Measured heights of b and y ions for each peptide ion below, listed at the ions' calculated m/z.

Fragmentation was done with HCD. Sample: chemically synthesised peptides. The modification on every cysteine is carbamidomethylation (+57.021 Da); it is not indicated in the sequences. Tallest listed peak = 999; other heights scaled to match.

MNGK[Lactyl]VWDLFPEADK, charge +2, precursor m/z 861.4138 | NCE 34
147.113	221	y(1)
246.091	116	b(2)
262.140	216	y(2)
303.112	169	b(3)
333.177	191	y(3)
559.272	999	y(5)
706.341	176	y(6)
819.425	87	y(7)
934.452	82	y(8)
1120.531	259	y(9)

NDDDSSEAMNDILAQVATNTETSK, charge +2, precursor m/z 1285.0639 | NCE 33
147.113	103	y(1)
230.077	203	b(2)
234.145	106	y(2)
335.193	277	y(3)
345.104	124	b(3)
460.131	239	b(4)
464.235	205	y(4)
547.163	132	b(5)
565.283	307	y(5)
679.326	311	y(6)
763.238	90	b(7)
780.373	613	y(7)
834.275	149	b(8)
851.411	999	y(8)
950.479	526	y(9)
1078.537	330	y(10)
1149.575	782	y(11)
1194.385	93	b(11)
1262.659	610	y(12)
1375.743	166	y(13)
1490.770	143	y(14)
1604.813	223	y(15)
1735.853	137	y(16)

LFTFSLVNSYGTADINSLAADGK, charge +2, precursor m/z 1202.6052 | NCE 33
147.113	88	y(1)
204.134	567	y(2)
261.160	477	b(2)
319.161	446	y(3)
362.207	390	b(3)
390.198	512	y(4)
461.235	999	y(5)
509.276	103	b(4)
574.320	287	y(6)
596.308	118	b(5)
661.352	425	y(7)
709.392	82	b(6)
775.394	543	y(8)
808.460	73	b(7)
888.479	407	y(9)
1003.505	275	y(10)
1074.543	280	y(11)
1175.590	197	y(12)
1232.612	600	y(13)
1395.675	264	y(14)
1482.707	263	y(15)
1596.750	416	y(16)
1695.818	143	y(17)
1895.935	96	y(19)

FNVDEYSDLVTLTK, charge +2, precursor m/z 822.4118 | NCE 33
147.113	86	y(1)
248.160	202	y(2)
262.119	999	b(2)
361.187	68	b(3)
361.245	111	y(3)
462.292	362	y(4)
476.214	46	b(4)
561.361	109	y(5)
605.257	22	b(5)
674.445	101	y(6)
768.320	11	b(6)
789.472	86	y(7)
876.504	290	y(8)
1039.567	265	y(9)
1168.610	146	y(10)
1283.637	410	y(11)
1382.705	171	y(12)
1496.748	23	y(13)
1497.711	8	b(13)

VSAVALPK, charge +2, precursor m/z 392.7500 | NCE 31
147.113	469	y(1)
187.108	261	b(2)
244.166	999	y(2)
258.145	88	b(3)
357.250	125	y(3)
428.250	92	b(5)
428.287	144	y(4)
527.355	41	y(5)
541.334	55	b(6)
598.392	366	y(6)
638.387	7	b(7)
685.424	538	y(7)

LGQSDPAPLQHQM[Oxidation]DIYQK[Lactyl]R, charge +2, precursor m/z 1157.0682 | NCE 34
175.119	999	y(1)
299.171	211	b(3)
375.235	218	y(2)
501.230	353	b(5)
503.294	306	y(3)
666.357	809	y(4)
669.320	871	b(7)
779.441	908	y(5)
822.912	684	y(12)^2
894.468	510	y(6)
906.957	947	y(14)^2
1169.562	303	y(8)
1272.633	169	b(12)
1306.621	551	y(9)
1644.816	267	y(12)

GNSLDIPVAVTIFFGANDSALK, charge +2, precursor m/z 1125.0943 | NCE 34
147.113	202	y(1)
172.072	183	b(2)
259.104	334	b(3)
260.197	83	y(2)
372.188	192	b(4)
418.266	112	y(4)
487.215	319	b(5)
600.299	154	b(6)
647.336	217	y(6)
775.394	340	y(8)
922.463	479	y(9)
1069.531	717	y(10)
1182.615	184	y(11)
1283.663	539	y(12)
1382.731	272	y(13)
1453.769	322	y(14)
1649.890	999	y(16)

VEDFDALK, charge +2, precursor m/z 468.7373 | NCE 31
147.113	385	y(1)
229.118	452	b(2)
260.197	262	y(2)
297.168	33	y(5)^2
331.234	255	y(3)
344.145	73	b(3)
446.261	142	y(4)
491.214	9	b(4)
593.329	378	y(5)
606.241	2	b(5)
708.356	911	y(6)
837.399	999	y(7)

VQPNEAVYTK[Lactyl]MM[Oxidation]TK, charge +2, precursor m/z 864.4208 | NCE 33
147.113	432	y(1)
228.134	999	b(2)
248.160	184	y(2)
395.196	407	y(3)
526.236	383	y(4)
726.352	254	y(5)
750.857	100	y(12)^2
827.400	572	y(6)
990.463	958	y(7)
1089.532	349	y(8)
1160.569	308	y(9)
1289.612	219	y(10)
1500.707	124	y(12)

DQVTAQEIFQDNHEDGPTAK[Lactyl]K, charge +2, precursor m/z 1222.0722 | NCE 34
147.113	200	y(1)
244.093	999	b(2)
343.161	292	b(3)
347.229	328	y(2)
418.266	108	y(3)
444.209	218	b(4)
515.246	101	b(5)
519.314	36	y(4)
616.366	122	y(5)
643.305	92	b(6)
673.388	478	y(6)
772.347	157	b(7)
788.415	151	y(7)
917.457	179	y(8)
1032.500	79	b(9)
1054.516	130	y(9)
1168.559	175	y(10)
1283.586	144	y(11)
1411.645	85	y(12)
1558.713	277	y(13)
1671.797	88	y(14)
1800.840	58	y(15)

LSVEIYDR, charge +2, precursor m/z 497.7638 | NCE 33
175.119	517	y(1)
201.123	437	b(2)
290.146	71	y(2)
300.192	27	b(3)
397.706	12	y(6)^2
429.234	58	b(4)
453.209	409	y(3)
566.293	796	y(4)
695.336	999	y(5)
705.382	70	b(6)
794.404	701	y(6)
881.436	880	y(7)

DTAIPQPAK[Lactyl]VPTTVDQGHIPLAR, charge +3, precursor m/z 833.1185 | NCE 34
175.119	107	y(1)
217.082	61	b(2)
288.119	337	b(3)
401.203	55	b(4)
456.293	293	y(4)
569.377	47	y(5)
603.833	21	y(11)^2
654.357	16	y(12)^2
702.883	193	y(13)^2
706.436	20	y(6)
752.418	65	y(14)^2
763.457	50	y(7)
887.994	22	y(16)^2
891.516	136	y(8)
936.521	244	y(17)^2
1006.543	85	y(9)
1049.076	39	y(19)^2
1105.611	35	y(10)
1105.618	35	y(20)^2
1206.659	65	y(11)
1307.707	27	y(12)
1404.759	999	y(13)
1503.828	124	y(14)
1703.944	24	y(15)
1872.034	58	y(17)